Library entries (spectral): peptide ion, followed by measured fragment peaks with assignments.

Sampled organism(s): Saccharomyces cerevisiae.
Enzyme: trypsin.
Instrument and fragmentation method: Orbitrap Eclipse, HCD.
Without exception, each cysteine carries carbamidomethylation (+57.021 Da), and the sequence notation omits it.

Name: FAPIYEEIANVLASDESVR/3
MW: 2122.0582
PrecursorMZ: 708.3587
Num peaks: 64
175.117 4 y1
181.632 7
183.147 6 internal-PI-CO
185.128 3 internal-IA
185.163 3
186.085 6 internal-AN
186.122 3 internal-NV-CO
191.116 9 a2
211.143 3 internal-PI
214.117 3 internal-NV
219.111 6 b2
240.133 3
299.169 2 internal-IAN
316.162 3 b3
353.217 2
361.218 5 y3
374.205 3 internal-PIY
408.710 3
422.158 3
428.214 3 internal-EIAN
429.251 2 b4
490.259 16 y4
503.247 5 internal-PIYE
515.263 10
535.242 3
557.252 2
592.310 3 b5
605.287 12 y5
632.290 13 internal-PIYEE
675.305 2
692.318 52 y6
703.327 4
720.316 2
721.347 6 b6
727.357 2
745.367 18
762.401 4
763.355 100 y7
763.515 3
779.858 2
816.410 12
850.391 11 b7
858.433 3 y8-H2O
859.424 3
876.440 70 y8
886.430 2
887.448 4
902.456 2
913.432 3
930.454 18
963.478 8 b8
975.505 9 y9
986.478 2
988.539 2
1016.512 2 b9-H2O
1029.522 11
1031.544 2
1034.513 9 b9
1089.548 11 y10
1131.534 2 b10-NH3
1148.556 10 b10
1160.592 4 y11
1247.633 8 b11
1758.331 2
Probability correct: 0.99